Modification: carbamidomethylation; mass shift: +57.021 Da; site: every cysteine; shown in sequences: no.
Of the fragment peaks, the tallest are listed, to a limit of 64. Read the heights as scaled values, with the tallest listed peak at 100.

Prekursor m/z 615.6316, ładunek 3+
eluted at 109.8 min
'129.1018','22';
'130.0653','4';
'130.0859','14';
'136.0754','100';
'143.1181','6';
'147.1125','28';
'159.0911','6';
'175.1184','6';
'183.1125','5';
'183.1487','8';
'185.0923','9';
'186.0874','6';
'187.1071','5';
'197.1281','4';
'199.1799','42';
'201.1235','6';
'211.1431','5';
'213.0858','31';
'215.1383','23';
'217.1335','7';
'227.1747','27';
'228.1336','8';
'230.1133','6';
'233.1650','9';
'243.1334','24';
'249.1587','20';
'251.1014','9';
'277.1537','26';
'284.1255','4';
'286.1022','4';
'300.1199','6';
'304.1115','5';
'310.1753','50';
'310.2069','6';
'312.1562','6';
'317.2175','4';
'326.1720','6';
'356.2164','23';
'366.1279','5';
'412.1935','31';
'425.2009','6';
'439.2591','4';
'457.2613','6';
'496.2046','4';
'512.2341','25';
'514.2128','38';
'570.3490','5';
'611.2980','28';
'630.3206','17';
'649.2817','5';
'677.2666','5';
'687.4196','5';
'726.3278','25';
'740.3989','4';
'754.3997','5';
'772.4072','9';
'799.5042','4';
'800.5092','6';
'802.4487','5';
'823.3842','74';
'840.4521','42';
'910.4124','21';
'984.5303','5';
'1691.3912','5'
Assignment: LLELTSDYSPDVSDYK, 99%
Molecular formula: C82H125N17O31 | Monoisotopic mass: 1843.8727 Da | Mass error: +0.1 ppm | Share of listed intensity explained: 73% | Backbone bonds with an ion: 12 of 15 | Source protein: Coilin (Coil, Q5SU73) | Stretches of unproven order: L4-T5, S6-D7
Interpreted peaks: imm. Y (136.0754) | y7 (823.3842) | y2 (310.1753) | a2 (199.1799) | int. PDVSD (514.2128) | int. PD (213.0858) | y7^2 (412.1935) | y5 (611.2980) | y1 (147.1125) | b2 (227.1747) | y4 (512.2341) | y6 (726.3278) | int. LE (243.1334) | b3 (356.2164) | int. LT (215.1383) | y1-H2O (129.1018) | y8 (910.4124) | y1-NH3 (130.0859) | int. YS (251.1014) | b7 (772.4072) | int. SP (185.0923) | int. SPD (300.1199) | int. PDV (312.1562) | y3 (425.2009) | int. LELT (457.2613) | int. TSD (304.1115) | b5 (570.3490) | int. VS (187.1071) | b7-H2O (754.3997) | int. SDY (366.1279) | int. LT-H2O (197.1281) | int. TSD-H2O (286.1022)

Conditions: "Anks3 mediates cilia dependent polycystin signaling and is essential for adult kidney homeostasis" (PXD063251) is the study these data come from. Source species: Mus musculus. Conditions of this sample: strain: Pkd1 flox/flox; Pax8rtTA; TetOCre; material: primary kidney cell culture; extract: anti-Anks3 immunoprecipitate, 75 kDa gel band. The digestion used trypsin. Spectra from Q Exactive Plus.